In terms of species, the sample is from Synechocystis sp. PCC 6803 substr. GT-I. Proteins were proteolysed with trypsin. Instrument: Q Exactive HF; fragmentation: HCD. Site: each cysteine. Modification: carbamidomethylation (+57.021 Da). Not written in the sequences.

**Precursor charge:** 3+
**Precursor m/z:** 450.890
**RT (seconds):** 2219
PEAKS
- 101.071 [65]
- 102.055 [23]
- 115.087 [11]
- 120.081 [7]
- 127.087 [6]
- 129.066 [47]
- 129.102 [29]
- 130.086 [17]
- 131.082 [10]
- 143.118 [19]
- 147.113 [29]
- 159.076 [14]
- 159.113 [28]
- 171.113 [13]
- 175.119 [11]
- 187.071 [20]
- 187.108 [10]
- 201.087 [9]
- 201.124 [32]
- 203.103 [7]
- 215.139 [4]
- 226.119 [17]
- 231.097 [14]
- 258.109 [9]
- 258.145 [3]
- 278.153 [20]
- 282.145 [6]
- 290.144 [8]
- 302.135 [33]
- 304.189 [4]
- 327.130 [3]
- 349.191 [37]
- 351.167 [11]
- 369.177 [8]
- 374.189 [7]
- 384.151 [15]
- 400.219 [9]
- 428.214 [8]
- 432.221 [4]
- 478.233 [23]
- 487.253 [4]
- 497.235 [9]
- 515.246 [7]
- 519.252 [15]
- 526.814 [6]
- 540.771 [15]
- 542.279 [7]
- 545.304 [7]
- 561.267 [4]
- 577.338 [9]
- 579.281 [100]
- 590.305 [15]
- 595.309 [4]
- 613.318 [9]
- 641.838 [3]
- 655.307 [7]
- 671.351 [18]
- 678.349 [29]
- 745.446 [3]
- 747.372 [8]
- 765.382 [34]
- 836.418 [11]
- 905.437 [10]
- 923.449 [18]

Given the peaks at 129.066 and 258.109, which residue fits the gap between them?
The spacing of 129.043 matches glutamate (E), whose residue mass is 129.043.

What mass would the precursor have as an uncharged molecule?
Using (m/z − 1.00728) × 3, the mass is 1349.648 Da.

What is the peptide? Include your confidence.
GAEGLSASVTEAMK (confidence 99%)

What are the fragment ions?
579.28 = y5, 101.07 = a2, 129.07 = b2, 349.19 = y3, 765.38 = y7, 302.14 = internal-TEA, 201.12 = internal-LS, 678.35 = y6, 129.10 = y1-H2O, 147.11 = y1, 159.11 = internal-SV-CO, 478.23 = y4, 102.06 = Imm-E, 187.07 = internal-EG, 278.15 = y2, 143.12 = internal-GL-CO, 923.45 = y9, 130.09 = y1-NH3, 231.10 = internal-TE, 159.08 = internal-SA, 171.11 = internal-GL, 836.42 = y8, 905.44 = y9-H2O, 131.08 = internal-SA-CO, 187.11 = internal-SV, 497.24 = b6-H2O, 201.09 = internal-AE, 400.22 = a5, 258.11 = b3, 428.21 = b5, 747.37 = y7-H2O, 290.14 = y5++, 374.19 = y7-H2O++, 515.25 = b6, 655.31 = b8-H2O, 203.10 = internal-TE-CO, 487.25 = a6, 561.27 = y5-H2O, 258.15 = internal-GLS

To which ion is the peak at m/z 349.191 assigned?
The ion y3 gives the peak at m/z 349.191; it corresponds to the last 3 residues (AMK), charge 1+.